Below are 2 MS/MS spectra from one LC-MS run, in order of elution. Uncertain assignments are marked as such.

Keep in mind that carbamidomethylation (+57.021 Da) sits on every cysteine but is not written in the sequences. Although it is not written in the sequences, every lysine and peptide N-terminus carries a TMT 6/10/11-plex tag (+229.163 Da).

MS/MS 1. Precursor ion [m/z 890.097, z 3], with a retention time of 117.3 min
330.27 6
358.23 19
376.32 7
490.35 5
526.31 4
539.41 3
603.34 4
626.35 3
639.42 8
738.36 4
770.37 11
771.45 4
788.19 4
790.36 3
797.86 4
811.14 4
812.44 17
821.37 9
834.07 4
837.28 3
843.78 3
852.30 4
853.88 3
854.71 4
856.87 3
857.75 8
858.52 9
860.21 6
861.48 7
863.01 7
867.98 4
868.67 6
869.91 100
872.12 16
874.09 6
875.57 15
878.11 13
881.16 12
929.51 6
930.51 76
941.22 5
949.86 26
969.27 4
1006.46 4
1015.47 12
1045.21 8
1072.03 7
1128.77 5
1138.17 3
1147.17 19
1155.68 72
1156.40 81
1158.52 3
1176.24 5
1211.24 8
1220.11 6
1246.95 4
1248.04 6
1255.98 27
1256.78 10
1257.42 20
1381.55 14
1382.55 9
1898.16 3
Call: no peptide assigned

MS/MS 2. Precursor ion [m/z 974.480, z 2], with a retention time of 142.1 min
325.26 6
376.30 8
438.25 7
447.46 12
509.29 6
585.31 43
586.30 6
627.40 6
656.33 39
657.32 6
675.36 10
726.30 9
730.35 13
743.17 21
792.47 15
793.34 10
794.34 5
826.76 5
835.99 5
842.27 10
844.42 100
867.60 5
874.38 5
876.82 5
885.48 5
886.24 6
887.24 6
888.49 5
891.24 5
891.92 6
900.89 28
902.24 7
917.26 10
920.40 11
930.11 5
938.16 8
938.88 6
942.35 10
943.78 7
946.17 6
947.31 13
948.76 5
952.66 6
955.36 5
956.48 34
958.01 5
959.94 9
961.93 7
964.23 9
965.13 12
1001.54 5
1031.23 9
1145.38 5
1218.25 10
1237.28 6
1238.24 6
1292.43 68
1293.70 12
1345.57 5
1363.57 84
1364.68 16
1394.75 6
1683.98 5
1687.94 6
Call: DATNVGDEGGFAPNILE [90%]
Molecular formula: C81[13C]4H131N20[15N]O31
Bond coverage: 7 of 16
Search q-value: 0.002
Annotated peaks:
* 585.31 = y5
* 656.33 = y6
* 917.26 = y9
* 1218.25 = y12
* 730.35 = b5
* 902.24 = b7
* 1031.23 = b8
* 1145.38 = b10
* 1292.43 = b11
* 1363.57 = b12
* 1687.94 = b15
* 842.27 = y8-H2O
* 885.48 = b7-NH3
* 1345.57 = b12-H2O
* 874.38 = a7
* 965.13 = precursor-H2O++
* 586.30 = y5 M+1
* 657.32 = y6 M+1
* 1364.68 = b12 M+1

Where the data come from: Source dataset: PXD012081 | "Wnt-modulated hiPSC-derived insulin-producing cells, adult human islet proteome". Taxon: Homo sapiens. The sample: run type: fraction series; material: hiPSC-derived pancreatic endocrine cells and adult pancreatic islets (mixed in TMT pool); extract: basic pH reversed-phase peptide fraction. Cleavage enzyme: trypsin. The peptide ions were fragmented by CID; the mass spectrometer was Orbitrap Fusion. Fragment tolerance: 0.5 m/z.